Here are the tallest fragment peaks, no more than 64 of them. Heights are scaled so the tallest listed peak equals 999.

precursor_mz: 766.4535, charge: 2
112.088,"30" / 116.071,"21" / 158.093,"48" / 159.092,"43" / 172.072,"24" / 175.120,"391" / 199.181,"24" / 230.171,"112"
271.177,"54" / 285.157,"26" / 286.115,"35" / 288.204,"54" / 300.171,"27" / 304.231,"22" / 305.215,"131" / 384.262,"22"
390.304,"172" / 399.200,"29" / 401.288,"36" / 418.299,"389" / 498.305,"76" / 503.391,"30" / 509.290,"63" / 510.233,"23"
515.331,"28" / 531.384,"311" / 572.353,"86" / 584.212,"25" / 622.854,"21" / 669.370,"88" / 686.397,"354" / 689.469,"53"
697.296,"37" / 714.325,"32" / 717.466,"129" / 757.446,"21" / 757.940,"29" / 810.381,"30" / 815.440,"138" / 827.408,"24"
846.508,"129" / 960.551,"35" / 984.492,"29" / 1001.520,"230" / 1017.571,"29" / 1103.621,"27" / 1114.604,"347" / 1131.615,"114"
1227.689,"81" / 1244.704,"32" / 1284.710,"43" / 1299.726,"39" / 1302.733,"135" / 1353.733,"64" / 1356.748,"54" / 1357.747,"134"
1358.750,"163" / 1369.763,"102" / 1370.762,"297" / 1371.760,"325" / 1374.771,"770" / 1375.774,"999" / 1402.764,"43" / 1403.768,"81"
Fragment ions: 112.088 = imm(R-NH3); 158.093 = y1-NH3; 159.092 = imm(W); 172.072 = NG internal; 175.120 = y1; 271.177 = y2-NH3; 285.157 = GNL internal; 286.115 = NGN internal; 288.204 = y2; 300.171 = LW internal; 305.215 = cleaved tag; 384.262 = y3-NH3; 390.304 = a1; 399.200 = NGNL internal; 401.288 = y3; 418.299 = b1; 498.305 = y4-NH3; 503.391 = a2; 515.331 = y4; 531.384 = b2; 572.353 = y5; 669.370 = y6-NH3; 686.397 = y6; 689.469 = a3; 717.466 = b3; 757.446 = precursor-H2O(2+); 757.940 = precursor-NH3(2+); 815.440 = y7; 846.508 = b4; 960.551 = b5; 984.492 = y8-NH3; 1001.520 = y8; 1017.571 = b6; 1103.621 = a7; 1114.604 = y9; 1131.615 = b7; 1244.704 = b8
Possible sequences:
1) [+304.2071]-LLWENGNLLR (very strong, 99%)
Mods: a TMTpro tag on the N-terminus
Monoisotopic mass: 1530.8843 Da
Bonds covered: 9 of 9
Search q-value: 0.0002

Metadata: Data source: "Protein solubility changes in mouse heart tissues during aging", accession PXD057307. The sample was obtained from Mus musculus. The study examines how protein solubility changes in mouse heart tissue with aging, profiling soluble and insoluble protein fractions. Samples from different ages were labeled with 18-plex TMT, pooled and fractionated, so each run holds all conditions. Digestion protease: trypsin. Acquisition details: instrument Q Exactive HF, fragmentation HCD.